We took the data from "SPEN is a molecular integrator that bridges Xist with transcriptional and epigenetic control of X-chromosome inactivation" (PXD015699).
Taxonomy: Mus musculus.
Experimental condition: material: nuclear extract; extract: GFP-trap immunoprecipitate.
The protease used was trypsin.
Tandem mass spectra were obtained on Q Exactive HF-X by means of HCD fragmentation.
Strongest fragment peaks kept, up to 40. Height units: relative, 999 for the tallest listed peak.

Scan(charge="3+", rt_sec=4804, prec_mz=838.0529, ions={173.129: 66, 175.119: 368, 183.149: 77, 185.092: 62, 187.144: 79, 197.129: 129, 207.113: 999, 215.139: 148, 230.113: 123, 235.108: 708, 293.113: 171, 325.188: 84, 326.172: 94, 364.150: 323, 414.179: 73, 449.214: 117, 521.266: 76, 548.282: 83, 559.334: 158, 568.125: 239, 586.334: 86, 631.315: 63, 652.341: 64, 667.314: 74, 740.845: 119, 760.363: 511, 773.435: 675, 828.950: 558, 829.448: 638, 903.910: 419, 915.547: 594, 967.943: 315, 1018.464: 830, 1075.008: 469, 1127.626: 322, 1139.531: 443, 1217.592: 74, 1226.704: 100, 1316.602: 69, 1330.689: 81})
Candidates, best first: {"AYELTQYYFYEYGFDEVRR": "confident"}
Mass error: -0.6 ppm
Explained intensity: 56%
Backbone bonds with an ion: 10 of 18
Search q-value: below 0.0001
Organism: Mus musculus
Neutral mass: 2511.137 Da
Peak assignments: y1 (175.119), y4 (559.334), y8^2+ (521.266), y10^2+ (667.314), y11^2+ (740.845), y13^2+ (903.910), y14^2+ (967.943), y15^2+ (1018.464), y16^2+ (1075.008), y17^2+ (1139.531), b2 (235.108), b3 (364.150), y10-NH3 (1316.602), a2 (207.113), internal-LT-CO (187.144), internal-LT-H2O (197.129), internal-LT (215.139), internal-TQ (230.113), internal-YE (293.113)